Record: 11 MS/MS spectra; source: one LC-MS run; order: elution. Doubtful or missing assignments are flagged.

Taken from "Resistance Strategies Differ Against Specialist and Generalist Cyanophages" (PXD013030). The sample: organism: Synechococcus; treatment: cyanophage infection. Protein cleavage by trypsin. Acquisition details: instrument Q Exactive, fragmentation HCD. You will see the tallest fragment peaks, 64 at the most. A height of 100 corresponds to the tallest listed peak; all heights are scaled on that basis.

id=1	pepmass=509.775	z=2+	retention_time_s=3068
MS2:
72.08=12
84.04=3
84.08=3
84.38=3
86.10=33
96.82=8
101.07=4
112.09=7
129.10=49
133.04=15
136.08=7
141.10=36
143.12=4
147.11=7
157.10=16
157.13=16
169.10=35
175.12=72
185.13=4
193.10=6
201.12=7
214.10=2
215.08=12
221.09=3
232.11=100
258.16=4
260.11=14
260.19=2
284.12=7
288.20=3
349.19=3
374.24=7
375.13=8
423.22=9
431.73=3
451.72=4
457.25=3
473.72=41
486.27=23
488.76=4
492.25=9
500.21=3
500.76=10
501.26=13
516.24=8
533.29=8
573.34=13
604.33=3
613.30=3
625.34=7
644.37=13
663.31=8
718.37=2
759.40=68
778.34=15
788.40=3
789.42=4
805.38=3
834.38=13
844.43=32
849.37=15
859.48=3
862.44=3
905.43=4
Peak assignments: 175.12 -> y1+ +R | 486.27 -> y4+ +PVD | 431.73 -> y7++ +GYR | 157.10 -> b2+ +GV | 533.29 -> b5+ +GYR | 844.43 -> b8+ +PVD | 625.34 -> y5-NH3+ | 788.40 -> y6-NH3+ | 423.22 -> y7-NH3++ | 129.10 -> a2+ | 501.26 -> prec-NH3++ | 72.08 -> imm V | 112.09 -> imm R-NH3 | 136.08 -> imm Y
Peptide: GVGYRPVDR - 80%
Neutral mass: 1017.535 Da

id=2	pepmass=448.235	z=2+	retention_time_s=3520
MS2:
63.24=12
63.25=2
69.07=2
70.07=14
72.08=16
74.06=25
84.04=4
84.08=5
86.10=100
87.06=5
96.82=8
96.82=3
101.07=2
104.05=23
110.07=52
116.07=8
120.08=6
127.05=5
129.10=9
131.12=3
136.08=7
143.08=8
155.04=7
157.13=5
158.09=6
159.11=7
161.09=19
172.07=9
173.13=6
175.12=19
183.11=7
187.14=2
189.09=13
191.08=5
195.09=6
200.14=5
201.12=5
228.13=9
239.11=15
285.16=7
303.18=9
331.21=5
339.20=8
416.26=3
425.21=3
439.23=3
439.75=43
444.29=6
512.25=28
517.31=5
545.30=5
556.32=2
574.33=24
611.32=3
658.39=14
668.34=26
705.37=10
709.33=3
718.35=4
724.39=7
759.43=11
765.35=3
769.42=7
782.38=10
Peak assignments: 175.12 -> y1+ +R | 425.21 -> y3+ +YS | 512.25 -> y4+ +S | 611.32 -> y5+ +V | 668.34 -> y6+ +G | 782.38 -> y7+ +N | 228.13 -> b2+ +IN | 285.16 -> b3+ +G | 158.09 -> y1-NH3+ | 765.35 -> y7-NH3+ | 200.14 -> a2+ | 439.23 -> prec-H2O++ | 72.08 -> imm V | 86.10 -> imm L/I | 87.06 -> imm N | 136.08 -> imm Y
Peptide: INGVSYSR - 99%
Neutral mass: 894.455 Da
Residues the ladder does not order: Y6-S7
Further peaks fit a co-eluting peptide: TSMGTLGAR [z=2] - 189.09 -> b2+ | 303.18 -> y3+ | 416.26 -> y4+ | 517.31 -> y5+ | 574.33 -> y6+ | 705.37 -> y7+

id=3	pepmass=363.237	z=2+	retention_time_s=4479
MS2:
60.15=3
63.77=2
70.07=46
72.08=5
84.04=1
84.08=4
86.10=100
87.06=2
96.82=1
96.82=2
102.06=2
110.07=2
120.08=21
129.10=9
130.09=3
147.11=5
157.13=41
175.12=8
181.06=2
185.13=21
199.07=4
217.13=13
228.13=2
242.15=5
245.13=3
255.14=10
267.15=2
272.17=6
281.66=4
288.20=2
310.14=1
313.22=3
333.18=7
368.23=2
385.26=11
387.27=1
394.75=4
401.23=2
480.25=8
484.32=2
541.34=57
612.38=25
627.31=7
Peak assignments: 175.12 -> y1+ +R | 272.17 -> y2+ +P | 385.26 -> y3+ +L | 484.32 -> y4+ +V | 541.34 -> y5+ +G | 612.38 -> y6+ +A | 185.13 -> b2+ +LA | 242.15 -> b3+ +G | 255.14 -> y2-NH3+ | 368.23 -> y3-NH3+ | 157.13 -> a2+ | 228.13 -> internal AGV | 70.07 -> imm P | 72.08 -> imm V | 86.10 -> imm L/I
Peptide: LAGVLPR - 99%
Neutral mass: 724.459 Da
Residues the ladder does not order: none

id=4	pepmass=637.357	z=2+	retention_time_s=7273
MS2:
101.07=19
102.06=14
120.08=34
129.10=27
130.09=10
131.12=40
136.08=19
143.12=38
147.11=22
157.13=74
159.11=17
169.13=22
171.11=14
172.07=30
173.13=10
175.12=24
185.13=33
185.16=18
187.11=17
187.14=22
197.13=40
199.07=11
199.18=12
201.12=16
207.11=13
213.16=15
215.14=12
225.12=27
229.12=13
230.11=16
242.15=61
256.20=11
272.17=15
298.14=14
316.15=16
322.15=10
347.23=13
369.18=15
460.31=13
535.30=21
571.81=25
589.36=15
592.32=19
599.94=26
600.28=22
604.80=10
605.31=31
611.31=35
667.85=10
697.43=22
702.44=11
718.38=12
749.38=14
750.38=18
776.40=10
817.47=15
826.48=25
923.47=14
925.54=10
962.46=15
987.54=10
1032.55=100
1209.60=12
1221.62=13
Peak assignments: 147.11 -> y1+ +K | 347.23 -> y3+ +SI | 460.31 -> y4+ +L | 589.36 -> y5+ +E | 702.44 -> y6+ +I | 817.47 -> y7+ +D | 1032.55 -> y9+ +SQ | 242.15 -> b2+ +IQ | 129.10 -> y1-H2O+ | 130.09 -> y1-NH3+ | 571.81 -> y10-H2O++ | 225.12 -> b2-NH3+ | 101.07 -> imm Q | 102.06 -> imm E
Peptide: IQSQDIELSIK - 90%
Neutral mass: 1272.699 Da
Residues the ladder does not order: I1-Q2, S3-Q4, S9-I10

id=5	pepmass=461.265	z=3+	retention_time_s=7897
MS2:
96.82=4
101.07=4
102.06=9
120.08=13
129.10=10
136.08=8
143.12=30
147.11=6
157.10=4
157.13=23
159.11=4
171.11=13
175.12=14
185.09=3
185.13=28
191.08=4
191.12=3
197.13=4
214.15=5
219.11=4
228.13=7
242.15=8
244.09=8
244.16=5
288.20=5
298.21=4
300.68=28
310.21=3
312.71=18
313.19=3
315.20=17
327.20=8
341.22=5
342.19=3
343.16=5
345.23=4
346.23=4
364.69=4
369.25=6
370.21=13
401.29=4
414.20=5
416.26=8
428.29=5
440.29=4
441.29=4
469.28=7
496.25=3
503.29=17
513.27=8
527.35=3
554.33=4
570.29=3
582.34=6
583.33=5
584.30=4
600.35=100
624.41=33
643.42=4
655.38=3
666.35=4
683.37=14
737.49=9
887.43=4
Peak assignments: 175.12 -> y1+ +R | 416.26 -> y4+ +GLA | 503.29 -> y5+ +S | 600.35 -> y6+ +P | 300.68 -> y6++ | 171.11 -> b2+ +VA | 327.20 -> b4+ +VG | 440.29 -> b5+ +I | 554.33 -> b6+ +N | 683.37 -> b7+ +E | 582.34 -> y6-H2O+ | 666.35 -> b7-NH3+ | 143.12 -> a2+ | 655.38 -> a7+ | 129.10 -> internal VG-CO | 157.10 -> internal VG | 185.09 -> internal PS | 197.13 -> internal VP | 228.13 -> internal IN | 242.15 -> internal GLA | 244.09 -> internal NE | 341.22 -> internal AVGI | 343.16 -> internal NEV | 414.20 -> internal GINE
Peptide: VAVGINEVPSGLAR - 98%
Neutral mass: 1380.773 Da
Residues the ladder does not order: V1-A2, V3-G4, G11-A13
Further peaks fit a co-eluting peptide: AILPVLPAK [z=2] - 147.11 -> y1+ | 185.13 -> b2+ | 298.21 -> b3+ | 315.20 -> y3+ | 428.29 -> y4+ | 527.35 -> y5+ | 624.41 -> y6+ | 737.49 -> y7+

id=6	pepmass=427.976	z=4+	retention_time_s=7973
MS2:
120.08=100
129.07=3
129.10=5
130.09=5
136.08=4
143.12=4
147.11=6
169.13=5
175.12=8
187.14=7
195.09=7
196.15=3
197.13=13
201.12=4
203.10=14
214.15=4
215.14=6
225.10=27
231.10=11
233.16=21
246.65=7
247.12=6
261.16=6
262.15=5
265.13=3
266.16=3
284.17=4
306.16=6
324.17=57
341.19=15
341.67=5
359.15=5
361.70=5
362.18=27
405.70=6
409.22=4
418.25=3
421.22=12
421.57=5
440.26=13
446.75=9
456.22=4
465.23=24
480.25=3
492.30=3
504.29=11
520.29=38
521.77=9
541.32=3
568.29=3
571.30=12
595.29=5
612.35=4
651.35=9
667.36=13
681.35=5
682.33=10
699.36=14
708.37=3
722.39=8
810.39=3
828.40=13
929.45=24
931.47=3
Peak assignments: 147.11 -> y1+ +K | 284.17 -> y2+ +H | 341.19 -> y3+ +G | 440.26 -> y4+ +V | 571.30 -> y5+ +M | 699.36 -> y6+ +Q | 828.40 -> y7+ +E | 929.45 -> y8+ +T | 465.23 -> y8++ | 521.77 -> y9++ +I | 225.10 -> b2+ +SH | 324.17 -> b3+ +V | 421.22 -> b4+ +P | 520.29 -> b5+ +V | 667.36 -> b6+ +F | 129.10 -> y1-H2O+ | 130.09 -> y1-NH3+ | 266.16 -> y2-H2O+ | 682.33 -> y6-NH3+ | 341.67 -> y6-NH3++ | 810.39 -> y7-H2O+ | 405.70 -> y7-H2O++ | 456.22 -> y8-H2O++ | 306.16 -> b3-H2O+ | 492.30 -> a5+ | 169.13 -> internal VP-CO | 187.14 -> internal IT-CO | 195.09 -> internal GH | 197.13 -> internal VP | 203.10 -> internal TE-CO | 215.14 -> internal IT | 231.10 -> internal TE | 233.16 -> internal FI-CO | 261.16 -> internal FI | 359.15 -> internal TEQ | 120.08 -> imm F
Peptide: SHVPVFITEQMVGHK - 99%
Neutral mass: 1707.875 Da
Residues the ladder does not order: S1-H2

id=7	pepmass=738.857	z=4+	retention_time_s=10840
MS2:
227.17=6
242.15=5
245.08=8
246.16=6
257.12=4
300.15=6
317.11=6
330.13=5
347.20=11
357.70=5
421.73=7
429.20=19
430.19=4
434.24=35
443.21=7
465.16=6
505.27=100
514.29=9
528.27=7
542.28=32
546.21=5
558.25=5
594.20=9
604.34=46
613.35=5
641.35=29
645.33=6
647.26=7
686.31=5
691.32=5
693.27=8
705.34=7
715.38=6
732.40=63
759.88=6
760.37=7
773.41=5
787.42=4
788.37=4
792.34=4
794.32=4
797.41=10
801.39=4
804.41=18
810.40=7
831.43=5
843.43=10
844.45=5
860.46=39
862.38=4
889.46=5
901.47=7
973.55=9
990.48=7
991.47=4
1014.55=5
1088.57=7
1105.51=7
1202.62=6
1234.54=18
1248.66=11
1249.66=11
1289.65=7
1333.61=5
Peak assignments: 246.16 -> y2+ +AR | 347.20 -> y3+ +T | 434.24 -> y4+ +S | 505.27 -> y5+ +A | 604.34 -> y6+ +V | 732.40 -> y7+ +Q | 860.46 -> y8+ +Q | 1088.57 -> y10+ +DL | 1202.62 -> y11+ +N | 1289.65 -> y12+ +S | 645.33 -> y12++ | 759.88 -> y15++ +TGA | 810.40 -> y16++ +T | 300.15 -> b3+ +VAE | 429.20 -> b4+ +E | 542.28 -> b5+ +I | 641.35 -> b6+ +V | 804.41 -> b7+ +Y | 990.48 -> b9+ +GE | 1105.51 -> b10+ +D | 1234.54 -> b11+ +E | 1333.61 -> b12+ +V | 357.70 -> y7-H2O++ | 421.73 -> y8-H2O++ | 801.39 -> y16-H2O++ | 514.29 -> a5+ | 613.35 -> a6+ | 242.15 -> internal LQ | 245.08 -> internal ED | 257.12 -> internal QQ | 317.11 -> internal SND | 330.13 -> internal AEE | 430.19 -> internal SNDL | 443.21 -> internal AEEI | 465.16 -> internal YGED | 760.37 -> y15++ iso1
Peptide: VAEEIVYGEDEVTTGASNDLQQVASTAR - 99%
Neutral mass: 2951.399 Da
Residues the ladder does not order: V1-E3, G8-E9, T14-A16, D19-L20, A27-R28

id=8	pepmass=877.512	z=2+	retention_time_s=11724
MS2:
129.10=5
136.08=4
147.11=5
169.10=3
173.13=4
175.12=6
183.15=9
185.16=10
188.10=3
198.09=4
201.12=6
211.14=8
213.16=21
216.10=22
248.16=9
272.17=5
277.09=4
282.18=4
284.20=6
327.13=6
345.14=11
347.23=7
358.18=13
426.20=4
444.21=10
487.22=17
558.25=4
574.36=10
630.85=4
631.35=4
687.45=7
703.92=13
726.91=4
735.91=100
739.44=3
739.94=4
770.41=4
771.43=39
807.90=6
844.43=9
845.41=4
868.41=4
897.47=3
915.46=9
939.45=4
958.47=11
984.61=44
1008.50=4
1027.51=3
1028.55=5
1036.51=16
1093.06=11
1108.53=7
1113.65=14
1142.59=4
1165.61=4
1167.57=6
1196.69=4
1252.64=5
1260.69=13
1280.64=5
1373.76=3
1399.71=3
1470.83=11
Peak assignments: 147.11 -> y1+ +K | 248.16 -> y2+ +T | 347.23 -> y3+ +V | 574.36 -> y6+ +GGI | 984.61 -> y10+ | 1113.65 -> y11+ +E | 1260.69 -> y12+ +M(+15.99) | 630.85 -> y12++ | 1373.76 -> y13+ +L | 1470.83 -> y14+ +P | 735.91 -> y14++ | 771.43 -> y15++ +A | 213.16 -> b2+ +VL | 284.20 -> b3+ +A | 770.41 -> b7+ | 129.10 -> y1-H2O+ | 1196.69 -> y12-CH4SO+ | 703.92 -> y14-CH4SO++ | 726.91 -> y14-H2O++ | 739.44 -> y15-CH4SO++ | 185.16 -> a2+ | 169.10 -> internal AP | 173.13 -> internal SI-CO | 183.15 -> internal PL-CO | 201.12 -> internal SI | 211.14 -> internal PL | 277.09 -> internal M(+15.99)E | 282.18 -> internal LAP | 358.18 -> internal PLM(+15.99) | 487.22 -> internal PLM(+15.99)E | 631.35 -> y12++ iso1 | 739.94 -> y15-CH4SO++ iso1
Peptide: VLAPLM(+15.99)EPSILGGIVTK - 99%
Neutral mass: 1753.009 Da
Residues the ladder does not order: V1-L2, P8-L11, G12-I14

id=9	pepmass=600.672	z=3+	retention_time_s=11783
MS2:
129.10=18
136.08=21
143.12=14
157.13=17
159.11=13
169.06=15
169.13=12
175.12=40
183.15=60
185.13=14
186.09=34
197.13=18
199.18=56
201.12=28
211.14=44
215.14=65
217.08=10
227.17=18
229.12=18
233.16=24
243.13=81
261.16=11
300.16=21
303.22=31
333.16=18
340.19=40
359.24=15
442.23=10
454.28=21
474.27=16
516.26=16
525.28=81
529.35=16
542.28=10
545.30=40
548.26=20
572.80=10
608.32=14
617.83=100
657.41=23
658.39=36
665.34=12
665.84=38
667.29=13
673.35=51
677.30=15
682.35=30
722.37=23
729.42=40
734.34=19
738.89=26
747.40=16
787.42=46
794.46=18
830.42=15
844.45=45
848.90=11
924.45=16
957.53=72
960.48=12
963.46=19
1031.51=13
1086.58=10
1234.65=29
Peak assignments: 175.12 -> y1+ +R | 529.35 -> y4+ +LLQ | 657.41 -> y5+ +Q | 794.46 -> y6+ +H | 454.28 -> y7++ +L | 1234.65 -> y10+ +PDD | 617.83 -> y10++ | 682.35 -> y11++ +E | 738.89 -> y12++ +L | 787.42 -> y13++ +P | 525.28 -> y13+++ | 227.17 -> b2+ +LL | 673.35 -> y11-H2O++ | 199.18 -> a2+ | 340.19 -> internal PLE | 667.29 -> internal PLEPDD
Peptide: LLPLEPDDLHQLLQR - 99%
Neutral mass: 1798.994 Da
Residues the ladder does not order: P6-D8, L12-Q14

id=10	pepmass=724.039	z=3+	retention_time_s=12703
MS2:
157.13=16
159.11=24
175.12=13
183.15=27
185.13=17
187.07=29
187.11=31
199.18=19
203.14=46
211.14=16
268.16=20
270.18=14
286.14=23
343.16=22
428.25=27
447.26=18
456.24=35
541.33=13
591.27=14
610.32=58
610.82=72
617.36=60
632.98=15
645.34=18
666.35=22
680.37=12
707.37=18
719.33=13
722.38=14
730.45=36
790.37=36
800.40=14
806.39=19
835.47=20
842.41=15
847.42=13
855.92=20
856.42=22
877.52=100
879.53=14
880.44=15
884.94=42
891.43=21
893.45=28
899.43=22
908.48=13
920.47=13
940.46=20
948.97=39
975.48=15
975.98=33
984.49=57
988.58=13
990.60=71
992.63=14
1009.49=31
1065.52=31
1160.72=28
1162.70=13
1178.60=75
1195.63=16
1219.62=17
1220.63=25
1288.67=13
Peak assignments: 203.14 -> y2+ +LA | 187.11 -> b2+ +VS | 722.38 -> b7+ | 835.47 -> b8+ +I | 1065.52 -> b10+ +DD | 1178.60 -> b11+ +I | 884.94 -> b16++ | 948.97 -> b17++ +Q | 984.49 -> b18++ +A | 185.13 -> y2-H2O+ | 975.48 -> y9-NH3+ | 268.16 -> b3-H2O+ | 645.34 -> b12-NH3++ | 680.37 -> b13-H2O++ | 940.46 -> b17-NH3++ | 975.98 -> b18-NH3++ | 159.11 -> a2+ | 270.18 -> internal VGL | 428.25 -> internal DIKA
Peptide: VSVGLEHIDDIKADFEQALA - 90%
Neutral mass: 2169.095 Da
Residues the ladder does not order: V1-S2, V3-H7, K12-E16, L19-A20

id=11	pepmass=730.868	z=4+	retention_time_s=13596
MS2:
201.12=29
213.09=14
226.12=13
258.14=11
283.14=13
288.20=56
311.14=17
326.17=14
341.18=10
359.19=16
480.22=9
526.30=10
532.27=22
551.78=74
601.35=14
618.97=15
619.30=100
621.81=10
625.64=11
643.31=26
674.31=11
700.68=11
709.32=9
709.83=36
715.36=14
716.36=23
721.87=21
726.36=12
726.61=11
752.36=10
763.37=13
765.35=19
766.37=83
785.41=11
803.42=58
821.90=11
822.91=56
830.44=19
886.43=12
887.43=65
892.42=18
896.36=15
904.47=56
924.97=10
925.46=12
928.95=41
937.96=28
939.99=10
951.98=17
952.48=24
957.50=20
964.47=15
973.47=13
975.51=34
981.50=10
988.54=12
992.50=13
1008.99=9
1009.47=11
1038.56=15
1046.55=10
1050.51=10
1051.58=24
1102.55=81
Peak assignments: 288.20 -> y2+ +LR | 532.27 -> y4+ +ED | 619.30 -> y5+ +S | 803.42 -> y7+ +AL | 904.47 -> y8+ +T | 975.51 -> y9+ +A | 1046.55 -> y10+ +A | 674.31 -> b14++ | 709.83 -> b15++ +A | 766.37 -> b16++ +L | 822.91 -> b17++ +L | 887.43 -> b18++ +E | 937.96 -> b19++ +T | 625.64 -> b19+++ | 973.47 -> b20++ +A | 1008.99 -> b21++ +A | 715.36 -> y6-NH3+ | 785.41 -> y7-H2O+ | 957.50 -> y9-H2O+ | 928.95 -> b19-H2O++ | 964.47 -> b20-H2O++ | 1050.51 -> b22-H2O++ | 726.36 -> prec-H2O++++ | 726.61 -> prec-NH3++++ | 201.12 -> internal SL
Peptide: MGSHPSLATAEHGAALLETAATALSEDLR - 90%
Neutral mass: 2919.443 Da
Residues the ladder does not order: M1-A14, A23-L24, E26-D27, L28-R29